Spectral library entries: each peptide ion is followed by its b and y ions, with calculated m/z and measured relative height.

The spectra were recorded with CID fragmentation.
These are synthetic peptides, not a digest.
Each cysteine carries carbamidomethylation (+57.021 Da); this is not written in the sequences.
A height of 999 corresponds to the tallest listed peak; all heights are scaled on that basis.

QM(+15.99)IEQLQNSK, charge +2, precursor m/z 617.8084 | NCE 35
-----
234.14=200 "y2"
348.19=599 "y3"
476.25=899 "y4"
480.26=200 "y8^2+"
589.33=999 "y5"
717.39=799 "y6"
846.43=899 "y7"
959.52=500 "y8"
-----

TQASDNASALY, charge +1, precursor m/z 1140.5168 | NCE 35
-----
388.18=20 "b4"
503.21=30 "b5"
617.25=70 "b6"
638.31=40 "y6"
688.29=130 "b7"
775.32=100 "b8"
840.37=40 "y8"
846.36=310 "b9"
911.41=90 "y9"
959.44=999 "b10"
-----

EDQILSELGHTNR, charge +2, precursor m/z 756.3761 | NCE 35
-----
289.16=60 "y2"
373.14=200 "b3"
390.21=120 "y3"
413.71=10 "y7^2+"
457.23=360 "y8^2+"
486.22=160 "b4"
513.77=60 "y9^2+"
527.27=250 "y4"
561.77=10 "b10^2+"
570.31=70 "y10^2+"
584.29=729 "y5"
599.30=140 "b5"
634.34=420 "y11^2+"
669.32=20 "b12^2+"
686.34=30 "b6"
691.85=50 "y12^2+"
697.37=460 "y6"
815.38=110 "b7"
826.42=300 "y7"
913.45=999 "y8"
928.46=130 "b8"
985.48=60 "b9"
1026.53=829 "y9"
1122.54=150 "b10"
1139.62=180 "y10"
1223.59=80 "b11"
1337.63=60 "b12"
-----

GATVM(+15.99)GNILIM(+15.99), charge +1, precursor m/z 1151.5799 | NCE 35
-----
392.22=32 "y3"
505.31=42 "y4"
647.28=32 "b7"
676.37=74 "y6"
760.37=255 "b8"
823.41=213 "y7"
873.45=361 "b9"
922.47=287 "y8"
986.53=999 "b10"
1023.52=128 "y9"
-----

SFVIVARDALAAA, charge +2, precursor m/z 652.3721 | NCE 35
-----
232.13=20 "y3"
531.28=10 "y6"
536.81=80 "b10^2+"
546.33=10 "b5"
572.33=430 "b11^2+"
607.85=999 "b12^2+"
617.37=40 "b6"
687.38=20 "y7"
758.42=20 "y8"
773.47=20 "b7"
857.48=10 "y9"
970.57=20 "y10"
1072.61=130 "b10"
1143.65=70 "b11"
-----

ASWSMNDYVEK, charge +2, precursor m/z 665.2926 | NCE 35
-----
276.16=40 "y2"
327.16=200 "y5^2+"
345.16=160 "b3"
375.22=40 "y3"
432.19=40 "b4"
493.22=140 "y8^2+"
538.29=110 "y4"
563.23=60 "b5"
586.26=659 "y9^2+"
629.77=90 "y10^2+"
653.31=140 "y5"
767.36=310 "y6"
792.30=40 "b7"
898.40=350 "y7"
955.36=20 "b8"
985.43=999 "y8"
1054.43=40 "b9"
1171.51=80 "y9"
1183.47=40 "b10"
-----

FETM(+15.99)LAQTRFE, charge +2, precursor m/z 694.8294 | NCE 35
-----
277.12=150 "b2"
295.13=240 "y2"
378.17=80 "b3"
432.73=20 "y7^2+"
451.23=420 "y3"
506.25=40 "y8^2+"
525.20=110 "b4"
547.77=400 "b9^2+"
552.28=669 "y4"
556.77=480 "y9^2+"
621.30=999 "b10^2+"
638.29=260 "b5"
680.34=470 "y5"
709.32=150 "b6"
751.37=739 "y6"
837.38=270 "b7"
864.46=320 "y7"
938.43=150 "b8"
1011.49=140 "y8"
1094.53=579 "b9"
1112.54=350 "y9"
1241.60=50 "b10"
-----

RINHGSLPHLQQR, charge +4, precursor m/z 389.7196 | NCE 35
-----
175.12=40 "y1"
261.15=380 "b4^2+"
270.19=20 "b2"
272.66=280 "y4^2+"
289.66=180 "b5^2+"
303.18=180 "y2"
326.85=40 "y8^3+"
333.18=140 "b6^2+"
338.19=380 "b9^3+"
341.19=180 "y5^2+"
345.86=100 "y9^3+"
375.88=200 "b10^3+"
384.24=320 "b3"
389.72=40 "y6^2+"
418.57=140 "b11^3+"
429.56=120 "y11^3+"
431.24=500 "y3"
438.25=140 "b8^2+"
446.26=80 "y7^2+"
461.25=40 "b12^3+"
467.26=40 "y12^3+"
489.78=200 "y8^2+"
506.78=420 "b9^2+"
518.29=999 "y9^2+"
544.32=639 "y4"
586.82=40 "y10^2+"
681.38=60 "y5"
778.43=220 "y6"
-----

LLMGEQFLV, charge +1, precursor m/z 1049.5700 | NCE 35
-----
506.30=100 "y4"
544.28=40 "b5"
672.34=150 "b6"
692.36=60 "y6"
819.41=639 "b7"
823.40=280 "y7"
932.49=999 "b8"
-----

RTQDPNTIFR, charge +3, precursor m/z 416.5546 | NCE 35
-----
175.12=28 "y1"
218.14=28 "y3^2+"
251.12=42 "b4^2+"
258.16=28 "b2"
268.66=28 "y4^2+"
299.65=56 "b5^2+"
322.19=155 "y2"
356.67=84 "b6^2+"
374.21=338 "y6^2+"
386.21=56 "b3"
407.20=225 "b7^2+"
431.72=28 "y7^2+"
435.27=169 "y3"
463.74=84 "b8^2+"
501.24=999 "b4"
536.32=70 "y4"
537.27=28 "b9^2+"
712.34=70 "b6"
-----

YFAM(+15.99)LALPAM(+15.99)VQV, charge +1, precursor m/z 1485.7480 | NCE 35
-----
642.30=40 "b5"
660.34=999 "y6"
713.33=30 "b6"
773.42=220 "y7"
826.42=200 "b7"
844.46=50 "y8"
923.47=10 "b8"
957.54=30 "y9"
994.51=80 "b9"
1104.58=40 "y10"
1141.54=120 "b10"
1175.62=40 "y11"
1240.61=350 "b11"
1368.67=190 "b12"
-----

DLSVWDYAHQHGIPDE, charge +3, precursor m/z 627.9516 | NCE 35
-----
229.12=30 "b2"
263.09=10 "y2"
316.15=10 "b3"
360.14=240 "y3"
530.25=10 "y5"
583.76=10 "y10^2+"
601.30=10 "b5"
641.28=20 "y11^2+"
734.32=210 "y12^2+"
761.86=999 "b13^2+"
783.85=90 "y13^2+"
810.38=20 "b14^2+"
827.37=619 "y14^2+"
867.90=110 "b15^2+"
-----

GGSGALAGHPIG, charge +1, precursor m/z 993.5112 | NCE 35
-----
286.18=10 "y3"
423.24=20 "y4"
480.26=20 "y5"
514.26=20 "b7"
551.29=70 "y6"
571.28=10 "b8"
664.38=30 "y7"
708.34=999 "b9"
735.41=10 "y8"
792.44=30 "y9"
805.40=50 "b10"
879.47=30 "y10"
918.48=410 "b11"
936.49=20 "y11"
-----

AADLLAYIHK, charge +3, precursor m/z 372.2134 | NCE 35
-----
143.08=60 "b2"
258.11=10 "b3"
280.66=10 "y4^2+"
316.18=10 "y5^2+"
397.26=10 "y3"
429.27=30 "y7^2+"
484.28=10 "b5"
486.78=999 "y8^2+"
522.30=190 "y9^2+"
560.32=30 "y4"
631.36=30 "y5"
744.44=20 "y6"
-----